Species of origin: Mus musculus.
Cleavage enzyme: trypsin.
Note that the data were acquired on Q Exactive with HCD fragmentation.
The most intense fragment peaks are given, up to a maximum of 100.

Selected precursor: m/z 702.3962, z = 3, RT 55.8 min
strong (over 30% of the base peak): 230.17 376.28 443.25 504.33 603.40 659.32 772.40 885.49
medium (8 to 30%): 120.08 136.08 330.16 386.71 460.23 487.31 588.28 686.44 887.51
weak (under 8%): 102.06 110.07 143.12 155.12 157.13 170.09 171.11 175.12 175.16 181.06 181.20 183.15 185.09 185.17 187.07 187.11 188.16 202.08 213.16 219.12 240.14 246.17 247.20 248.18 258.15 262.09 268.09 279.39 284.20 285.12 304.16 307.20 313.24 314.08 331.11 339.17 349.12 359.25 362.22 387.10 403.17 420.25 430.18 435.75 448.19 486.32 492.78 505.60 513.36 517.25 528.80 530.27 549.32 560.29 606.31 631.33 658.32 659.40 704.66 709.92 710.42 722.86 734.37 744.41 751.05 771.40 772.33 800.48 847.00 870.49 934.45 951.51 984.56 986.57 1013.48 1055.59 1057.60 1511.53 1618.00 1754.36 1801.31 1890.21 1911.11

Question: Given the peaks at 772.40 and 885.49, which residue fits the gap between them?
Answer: Peak-to-peak difference 113.09; matches leucine or isoleucine (L/I), residue mass 113.08.

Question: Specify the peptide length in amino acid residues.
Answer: Its length is 16 residues.

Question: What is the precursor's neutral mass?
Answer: 2104.167 Da, found by subtracting 1.00728 from the m/z and multiplying the difference by 3.

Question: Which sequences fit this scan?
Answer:
1. (+229.16)-DDGAAILVAVSNM(+15.99)VQK(+229.16)	secure

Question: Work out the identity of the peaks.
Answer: 143.12 int(VA-CO), 171.11 int(VA), 185.17 int(LV-CO), 187.11 int(VS), 202.08 int(SN), 213.16 int(LV), 230.17 cleaved tag, 240.14 int(AVS-H2O), 258.15 int(AVS), 262.09 int(NM(+15.99)), 284.20 int(LVA), 331.11 int(SNM(+15.99)-H2O), 349.12 int(SNM(+15.99)), 359.25 y1-NH3, 376.28 y1, 448.19 int(VSNM(+15.99)), 460.23 b2, 486.32 y2-H2O, 487.31 y2-NH3, 504.33 y2, 517.25 b3, 549.32 y14+++, 560.29 a4, 588.28 b4, 603.40 y3, 631.33 a5, 659.32 b5, 686.44 y4-CH4SO, 744.41 a6, 772.40 b6, 800.48 y5-CH4SO, 885.49 b7, 951.51 y6, 984.56 b8, 1055.59 b9